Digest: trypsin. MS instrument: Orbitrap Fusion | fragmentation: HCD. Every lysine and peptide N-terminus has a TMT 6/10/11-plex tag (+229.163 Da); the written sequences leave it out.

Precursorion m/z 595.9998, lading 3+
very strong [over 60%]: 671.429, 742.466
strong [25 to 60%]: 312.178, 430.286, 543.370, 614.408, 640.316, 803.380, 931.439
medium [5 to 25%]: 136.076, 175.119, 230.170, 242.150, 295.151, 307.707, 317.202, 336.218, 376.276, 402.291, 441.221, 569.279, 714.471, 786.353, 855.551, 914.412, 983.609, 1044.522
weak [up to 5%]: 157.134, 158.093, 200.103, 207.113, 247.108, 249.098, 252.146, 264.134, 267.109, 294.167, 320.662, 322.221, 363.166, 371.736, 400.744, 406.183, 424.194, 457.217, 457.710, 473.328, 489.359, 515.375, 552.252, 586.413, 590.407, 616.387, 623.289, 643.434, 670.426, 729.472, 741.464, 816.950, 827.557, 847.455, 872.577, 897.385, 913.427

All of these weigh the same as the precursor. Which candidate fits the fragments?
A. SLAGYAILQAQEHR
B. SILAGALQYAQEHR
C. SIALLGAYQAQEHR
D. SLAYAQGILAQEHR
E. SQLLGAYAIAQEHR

B, sequence SILAGALQYAQEHR.

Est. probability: 0.99
Marked peaks:
- 136.076: imm. Y
- 158.093: y1-NH3
- 175.119: y1
- 200.103: int(AQ)
- 230.170: intact tag
- 242.150: int(LQ)
- 249.098: int(EH-H2O)
- 267.109: int(EH)
- 294.167: y2-H2O
- 295.151: y2-NH3
- 312.178: y2
- 317.202: b1
- 320.662: y5 2+
- 363.166: int(QYA)
- 402.291: a2
- 424.194: y3-NH3
- 430.286: b2
- 441.221: y3
- 457.217: y7-H2O 2+
- 457.710: y7-NH3 2+
- 515.375: a3
- 543.370: b3
- 552.252: y4-NH3
- 569.279: y4
- 586.413: a4
- 614.408: b4
- 623.289: y5-NH3
- 640.316: y5
- 643.434: a5
- 671.429: b5
- 714.471: a6
- 742.466: b6
- 786.353: y6-NH3
- 803.380: y6
- 827.557: a7
- 855.551: b7
- 913.427: y7-H2O
- 914.412: y7-NH3
- 931.439: y7
- 983.609: b8
- 1044.522: y8